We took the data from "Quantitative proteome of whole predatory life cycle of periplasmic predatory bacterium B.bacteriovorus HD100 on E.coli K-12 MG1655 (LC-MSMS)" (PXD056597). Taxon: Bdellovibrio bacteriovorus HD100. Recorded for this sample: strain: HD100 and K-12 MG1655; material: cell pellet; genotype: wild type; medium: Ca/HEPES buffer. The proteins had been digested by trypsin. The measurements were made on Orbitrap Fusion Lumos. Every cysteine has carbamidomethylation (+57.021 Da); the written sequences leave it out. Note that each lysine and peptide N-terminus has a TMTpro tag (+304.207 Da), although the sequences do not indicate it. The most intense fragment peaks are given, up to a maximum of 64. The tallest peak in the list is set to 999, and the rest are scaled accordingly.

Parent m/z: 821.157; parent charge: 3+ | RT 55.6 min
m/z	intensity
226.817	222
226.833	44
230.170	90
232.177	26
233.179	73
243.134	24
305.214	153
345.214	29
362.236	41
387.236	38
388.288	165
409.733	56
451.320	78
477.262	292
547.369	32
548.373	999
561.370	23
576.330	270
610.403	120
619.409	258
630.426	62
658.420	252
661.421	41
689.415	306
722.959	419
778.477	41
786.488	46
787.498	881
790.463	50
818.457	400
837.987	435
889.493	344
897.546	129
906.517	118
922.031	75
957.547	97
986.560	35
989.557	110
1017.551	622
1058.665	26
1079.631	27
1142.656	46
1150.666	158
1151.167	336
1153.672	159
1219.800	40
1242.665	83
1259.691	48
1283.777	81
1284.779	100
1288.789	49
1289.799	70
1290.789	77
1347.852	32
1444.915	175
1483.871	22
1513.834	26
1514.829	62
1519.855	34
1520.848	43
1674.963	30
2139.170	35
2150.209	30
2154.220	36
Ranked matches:
  GDVLEAQPGAKPAAPK - 99%
PTMs: only the fixed ones | Chemical formula: C92[13C]21H188N22[15N]6O31 | Matched intensity: 72% | Bond coverage: 13 of 15 | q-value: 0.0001 | From protein: Dihydrolipoyllysine-residue succinyltransferase component of 2-oxoglutarate dehydrogenase complex (sucB, Q6MJP1) | Location: 152-167 | Taxon: Bdellovibrio bacteriovorus | Precursor neutral mass: 2460.449 Da | Order not shown by the fragments: G9-A10, P12-A13
Fragment ions: y1 (451.320); y2 (548.373); y3 (619.409); y5 (787.498); y6 (1219.800); y6^2 (610.403); y8 (1347.852); y9 (1444.915); y9^2 (722.959); b1 (362.236); b2 (477.262); b3 (576.330); b4 (689.415); b5 (818.457); b6 (889.493); b7 (1017.551); b10 (1242.665); b11 (1674.963); b11^2 (837.987); b13^2 (922.031); b14^2 (957.547); y10-NH3^2 (778.477); a4 (661.421); a5 (790.463); a7 (989.557); internal LE (243.134); internal GAK (561.370); internal PGAK (658.420); intact tag (305.214)